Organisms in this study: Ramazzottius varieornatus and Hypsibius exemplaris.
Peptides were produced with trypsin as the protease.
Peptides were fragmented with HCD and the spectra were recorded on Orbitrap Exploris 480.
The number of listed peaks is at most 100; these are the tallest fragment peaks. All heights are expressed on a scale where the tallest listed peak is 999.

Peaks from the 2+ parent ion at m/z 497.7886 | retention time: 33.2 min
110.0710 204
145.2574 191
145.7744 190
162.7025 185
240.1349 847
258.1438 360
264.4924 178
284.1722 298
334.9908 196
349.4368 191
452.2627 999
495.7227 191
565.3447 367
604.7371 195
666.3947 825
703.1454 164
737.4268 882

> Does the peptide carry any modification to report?
Negative.

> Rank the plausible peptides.
GSLATLPAHK
ID confidence: 0.99

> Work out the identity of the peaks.
| m/z | ion |
|---|---|
| 110.07 | immonium H |
| 240.13 | b(3)-H2O+ |
| 258.14 | b(3)+ |
| 284.17 | y(2)+ |
| 452.26 | y(4)+ |
| 565.34 | y(5)+ |
| 666.39 | y(6)+ |
| 737.43 | y(7)+ |

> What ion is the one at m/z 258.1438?
m/z 258.1438: b(3)+, the first 3 residues (GSL), charge 1+.